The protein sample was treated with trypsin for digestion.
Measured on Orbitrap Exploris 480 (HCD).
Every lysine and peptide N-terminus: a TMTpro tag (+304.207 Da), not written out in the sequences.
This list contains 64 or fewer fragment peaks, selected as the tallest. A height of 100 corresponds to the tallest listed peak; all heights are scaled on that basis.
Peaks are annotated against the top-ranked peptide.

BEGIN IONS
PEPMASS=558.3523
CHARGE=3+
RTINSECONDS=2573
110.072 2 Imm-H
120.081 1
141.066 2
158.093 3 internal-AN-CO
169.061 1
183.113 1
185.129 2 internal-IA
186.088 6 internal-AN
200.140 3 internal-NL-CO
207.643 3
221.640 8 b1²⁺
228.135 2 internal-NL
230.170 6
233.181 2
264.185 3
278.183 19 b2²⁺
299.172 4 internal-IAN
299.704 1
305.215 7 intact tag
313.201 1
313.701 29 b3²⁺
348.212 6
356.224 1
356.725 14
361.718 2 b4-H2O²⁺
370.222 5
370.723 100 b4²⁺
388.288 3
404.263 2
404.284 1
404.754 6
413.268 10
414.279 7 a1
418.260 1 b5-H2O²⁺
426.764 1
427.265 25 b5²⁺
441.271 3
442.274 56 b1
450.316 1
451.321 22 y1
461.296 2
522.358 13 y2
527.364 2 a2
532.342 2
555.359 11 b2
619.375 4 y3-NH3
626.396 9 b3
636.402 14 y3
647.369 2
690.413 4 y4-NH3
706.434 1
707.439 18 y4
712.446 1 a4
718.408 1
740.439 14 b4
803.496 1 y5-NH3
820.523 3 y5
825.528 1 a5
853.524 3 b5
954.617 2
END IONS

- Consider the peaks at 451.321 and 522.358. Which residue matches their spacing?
  Delta = 71.037; match: alanine (A) (residue mass 71.037).

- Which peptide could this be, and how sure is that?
  1) HIANLLANAK | very strong, 99%

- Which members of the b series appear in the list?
  b1, b2, b3, b4 and b5.

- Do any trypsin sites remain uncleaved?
  It has none.

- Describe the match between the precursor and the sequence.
  The error is +4.1 ppm, given a calculated m/z of 558.3500.

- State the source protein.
  NAD-capped RNA hydrolase NUDT12 (Nudt12, Q9DCN1), residues 93 to 102.